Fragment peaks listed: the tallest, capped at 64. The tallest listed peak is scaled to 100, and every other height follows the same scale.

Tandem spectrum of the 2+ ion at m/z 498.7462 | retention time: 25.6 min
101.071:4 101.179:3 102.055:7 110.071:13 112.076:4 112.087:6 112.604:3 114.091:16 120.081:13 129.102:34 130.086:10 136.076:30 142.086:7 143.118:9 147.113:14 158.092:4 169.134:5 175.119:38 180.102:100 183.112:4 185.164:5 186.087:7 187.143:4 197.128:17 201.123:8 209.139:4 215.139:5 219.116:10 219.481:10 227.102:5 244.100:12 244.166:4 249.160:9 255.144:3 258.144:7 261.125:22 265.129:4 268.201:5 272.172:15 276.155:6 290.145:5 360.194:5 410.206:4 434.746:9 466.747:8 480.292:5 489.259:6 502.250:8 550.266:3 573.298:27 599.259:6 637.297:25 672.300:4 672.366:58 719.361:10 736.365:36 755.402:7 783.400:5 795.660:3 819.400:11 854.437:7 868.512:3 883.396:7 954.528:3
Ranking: {"LM(+15.99)VSM(+15.99)LDR": "almost certain, 99%"}
Formula: C40H73N11O14S2 | Precursor mass error: -0.1 ppm | Explained intensity: 36% | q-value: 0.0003 | From protein: Sorcin (SRI, P30626) | Organism: Homo sapiens | Observed mass: 995.478 Da | Order not fixed by the main ion series: M5-L6
Peak labels:
175.119 → y(1)
290.145 → y(2)
550.266 → y(4)
637.297 → y(5)
736.365 → y(6)
883.396 → y(7)
261.125 → b(2)
360.194 → b(3)
158.092 → y(1)-NH3
573.298 → y(5)-CH4SO
672.366 → y(6)-CH4SO
819.400 → y(7)-CH4SO
197.128 → b(2)-CH4SO
466.747 → parent-CH4SO++
112.087 → immonium R-NH3

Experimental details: Taxon: Homo sapiens. Recorded for this sample: material: lung tissue, laser capture microdissected; clinical group: non-fibrotic control. The protease here was trypsin. Precursors were fragmented using HCD; instrument: Q Exactive HF.